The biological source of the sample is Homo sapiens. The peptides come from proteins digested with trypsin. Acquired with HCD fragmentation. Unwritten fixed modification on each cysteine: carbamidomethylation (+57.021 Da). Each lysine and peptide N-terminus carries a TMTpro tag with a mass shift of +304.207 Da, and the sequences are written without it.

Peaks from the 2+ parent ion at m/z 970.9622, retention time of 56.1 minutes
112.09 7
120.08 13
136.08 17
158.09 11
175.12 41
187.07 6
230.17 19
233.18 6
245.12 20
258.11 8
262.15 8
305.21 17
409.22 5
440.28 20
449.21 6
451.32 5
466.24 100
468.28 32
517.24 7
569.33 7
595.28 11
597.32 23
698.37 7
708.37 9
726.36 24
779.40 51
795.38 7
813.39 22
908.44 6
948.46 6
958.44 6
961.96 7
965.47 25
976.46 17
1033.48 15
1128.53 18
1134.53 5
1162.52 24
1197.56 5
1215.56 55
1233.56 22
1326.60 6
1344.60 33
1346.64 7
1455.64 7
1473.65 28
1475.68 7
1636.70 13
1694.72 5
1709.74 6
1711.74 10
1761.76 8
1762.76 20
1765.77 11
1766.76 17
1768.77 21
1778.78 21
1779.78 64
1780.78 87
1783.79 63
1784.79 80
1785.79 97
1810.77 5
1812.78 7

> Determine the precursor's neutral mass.
The neutral mass is 1939.910 Da, from (m/z − 1.00728) × 2.

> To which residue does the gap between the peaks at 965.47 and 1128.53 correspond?
The gap is 163.06, which matches tyrosine (Y), residue mass 163.06.

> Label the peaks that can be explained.
m/z 175.12: y1 +R
m/z 262.15: y2 +S
m/z 409.22: y3 +F
m/z 466.24: y4 +G
m/z 595.28: y5 +E
m/z 708.37: y6 +L
m/z 779.40: y7 +A
m/z 908.44: y8 +E
m/z 965.47: y9 +G
m/z 1128.53: y10 +Y
m/z 1215.56: y11 +S
m/z 1344.60: y12 +E
m/z 1473.65: y13 +E
m/z 468.28: b1 +Y
m/z 597.32: b2 +E
m/z 726.36: b3 +E
m/z 813.39: b4 +S
m/z 976.46: b5 +Y
m/z 1033.48: b6 +G
m/z 1162.52: b7 +E
m/z 1233.56: b8 +A
m/z 1346.64: b9 +L
m/z 1475.68: b10 +E
m/z 158.09: y1-17
m/z 245.12: y2-17
m/z 449.21: y4-17
m/z 1197.56: y11-18
m/z 1326.60: y12-18
m/z 1455.64: y13-18
m/z 795.38: b4-18
m/z 958.44: b5-18
m/z 440.28: a1
m/z 569.33: a2
m/z 698.37: a3
m/z 948.46: a5
m/z 1134.53: a7
m/z 961.96: parent-18^2+
m/z 187.07: internal-GE
m/z 258.11: internal-GEA
m/z 112.09: immonium R-17
m/z 120.08: immonium F
m/z 136.08: immonium Y
m/z 305.21: cleaved tag

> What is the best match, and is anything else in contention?
YEESYGEALEGFSR
Probability correct: 0.99